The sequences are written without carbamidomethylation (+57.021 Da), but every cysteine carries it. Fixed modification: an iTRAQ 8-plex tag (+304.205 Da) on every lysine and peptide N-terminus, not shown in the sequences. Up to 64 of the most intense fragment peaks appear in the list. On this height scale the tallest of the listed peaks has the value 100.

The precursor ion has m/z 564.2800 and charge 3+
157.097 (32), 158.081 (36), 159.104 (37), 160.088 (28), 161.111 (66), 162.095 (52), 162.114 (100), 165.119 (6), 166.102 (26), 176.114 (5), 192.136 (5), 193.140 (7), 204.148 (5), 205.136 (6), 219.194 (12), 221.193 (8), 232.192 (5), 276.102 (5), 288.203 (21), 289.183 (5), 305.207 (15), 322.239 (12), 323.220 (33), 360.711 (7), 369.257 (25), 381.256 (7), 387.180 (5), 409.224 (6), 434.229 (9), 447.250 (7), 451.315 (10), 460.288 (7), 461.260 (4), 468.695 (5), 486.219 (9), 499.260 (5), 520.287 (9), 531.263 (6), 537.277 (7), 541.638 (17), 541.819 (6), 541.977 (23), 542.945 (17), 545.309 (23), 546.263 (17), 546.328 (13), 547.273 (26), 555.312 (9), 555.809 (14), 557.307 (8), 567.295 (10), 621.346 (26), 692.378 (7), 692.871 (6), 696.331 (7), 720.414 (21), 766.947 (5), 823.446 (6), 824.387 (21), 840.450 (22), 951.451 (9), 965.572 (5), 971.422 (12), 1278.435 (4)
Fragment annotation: 567.295 [y4], 696.331 [y5 +E], 824.387 [y6 +Q], 971.422 [y7 +M(ox)], 486.219 [y7^2], 621.346 [b4], 720.414 [b5 +V], 546.328 [b3-18]
Potential peptides:
#1 STAGVM(ox)QEYTQR	90%
Calculated mass: 1689.8299 Da
Intensity explained: 12%
Bond coverage: 5 of 11
From protein: Proteasome alpha-type subunits domain-containing protein (PHATRDRAFT_49897, B7GC84)
Location: 113-124
Organism: Phaeodactylum tricornutum
Order not fixed by the main ion series: S1-G4, Y9-R12

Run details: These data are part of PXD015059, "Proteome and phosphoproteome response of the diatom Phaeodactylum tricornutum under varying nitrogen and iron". Taxonomy: Phaeodactylum tricornutum. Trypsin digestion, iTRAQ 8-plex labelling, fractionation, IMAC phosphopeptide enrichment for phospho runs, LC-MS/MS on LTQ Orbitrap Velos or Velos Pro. Experimental condition: material: cells. Enzyme used for proteolysis: trypsin. Data were collected on LTQ Orbitrap Velos.